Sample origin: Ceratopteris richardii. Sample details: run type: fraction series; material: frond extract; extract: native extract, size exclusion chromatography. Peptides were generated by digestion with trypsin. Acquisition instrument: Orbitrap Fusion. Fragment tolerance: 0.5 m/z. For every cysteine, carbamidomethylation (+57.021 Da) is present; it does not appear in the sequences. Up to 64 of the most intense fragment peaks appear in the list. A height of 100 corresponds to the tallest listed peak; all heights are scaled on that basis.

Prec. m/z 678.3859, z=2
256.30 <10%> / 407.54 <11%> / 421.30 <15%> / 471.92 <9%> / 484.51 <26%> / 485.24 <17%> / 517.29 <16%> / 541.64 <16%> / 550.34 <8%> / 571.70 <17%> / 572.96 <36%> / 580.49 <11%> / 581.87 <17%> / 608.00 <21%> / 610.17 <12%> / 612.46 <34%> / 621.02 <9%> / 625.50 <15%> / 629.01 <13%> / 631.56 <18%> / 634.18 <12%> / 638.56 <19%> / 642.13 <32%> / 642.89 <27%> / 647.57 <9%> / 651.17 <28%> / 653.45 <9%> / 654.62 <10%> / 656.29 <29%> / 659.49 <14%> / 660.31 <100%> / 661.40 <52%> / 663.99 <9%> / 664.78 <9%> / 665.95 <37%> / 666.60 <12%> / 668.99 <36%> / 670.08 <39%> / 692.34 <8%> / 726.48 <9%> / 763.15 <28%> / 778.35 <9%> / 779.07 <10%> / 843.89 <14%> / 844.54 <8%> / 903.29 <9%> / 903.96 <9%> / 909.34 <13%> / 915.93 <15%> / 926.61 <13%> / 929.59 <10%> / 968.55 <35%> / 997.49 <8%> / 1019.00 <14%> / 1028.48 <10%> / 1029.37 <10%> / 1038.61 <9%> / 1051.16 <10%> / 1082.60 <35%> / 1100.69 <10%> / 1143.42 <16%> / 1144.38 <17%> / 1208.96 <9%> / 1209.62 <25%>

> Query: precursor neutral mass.
Subtract 1.00728 from the m/z and multiply the result by 2: 1354.757 Da.

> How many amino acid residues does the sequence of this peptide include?
Residue count: 11.

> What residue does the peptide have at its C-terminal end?
Lysine, i.e. K.

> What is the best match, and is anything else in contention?
VRVEQLNELQK (prob. 99%)

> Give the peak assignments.
b2+ 256.30
b4+ 484.51
y4+ 517.29
b5+ 612.46
y10++ 629.01
y5+ 631.56
p-H2O++ 668.99
y6-H2O+ 726.48
b8+ 968.55
y9+ 1100.69
b10+ 1209.62

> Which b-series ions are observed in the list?
b2, b4, b5, b8 and b10.

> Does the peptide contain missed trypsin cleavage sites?
1, C-terminal to R2.

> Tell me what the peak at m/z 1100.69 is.
m/z 1100.69 is labelled y9+, which refers to the last 9 residues (VEQLNELQK), charge 1+.